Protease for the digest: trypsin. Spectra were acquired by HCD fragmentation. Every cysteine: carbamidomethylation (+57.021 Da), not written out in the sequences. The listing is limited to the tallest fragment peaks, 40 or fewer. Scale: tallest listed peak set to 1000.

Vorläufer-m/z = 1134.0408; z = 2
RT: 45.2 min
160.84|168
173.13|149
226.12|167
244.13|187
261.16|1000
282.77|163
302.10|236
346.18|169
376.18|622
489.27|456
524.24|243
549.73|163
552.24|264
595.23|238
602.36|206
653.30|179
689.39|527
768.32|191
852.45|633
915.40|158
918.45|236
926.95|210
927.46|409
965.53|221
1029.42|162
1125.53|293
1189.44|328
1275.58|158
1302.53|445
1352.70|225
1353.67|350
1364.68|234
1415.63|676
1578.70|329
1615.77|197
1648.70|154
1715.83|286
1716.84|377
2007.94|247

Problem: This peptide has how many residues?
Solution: The peptide has 19 residues.

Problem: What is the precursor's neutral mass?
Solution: From (m/z − 1.00728) × 2 we get 2266.067 Da.

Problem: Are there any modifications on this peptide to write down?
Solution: No modifications to list.

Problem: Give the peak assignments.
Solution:
ion	m/z
y2	261.16
y3	376.18
y4	489.27
y5	602.36
y6	689.39
y7	852.45
y8	965.53
y11	1352.70
y14	1715.83
y15^2	926.95
b3	302.10
b5	552.24
b6	653.30
b7	768.32
b8	915.40
b9	1029.42
b10	1189.44
b10^2	595.23
b11	1302.53
b12	1415.63
b13	1578.70
y2-NH3	244.13
y15-NH3^2	918.45
b14-NH3	1648.70
a5	524.24
p-NH3^2	1125.53
y15^2 iso1	927.46
y14 iso1	1716.84

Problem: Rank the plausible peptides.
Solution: {"DEGLHTDFNCLIYSLLDNK": 0.99}

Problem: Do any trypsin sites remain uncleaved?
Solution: The peptide contains none.

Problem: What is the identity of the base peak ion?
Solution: m/z 261.16 is y2: the last 2 residues (NK), charge 1+.

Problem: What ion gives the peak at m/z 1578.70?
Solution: At m/z 1578.70: b13, corresponding to the first 13 residues (DEGLHTDFNCLIY), charge 1+.

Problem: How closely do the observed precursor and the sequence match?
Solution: theoretical_mz=1134.0361; error=+4.2 ppm.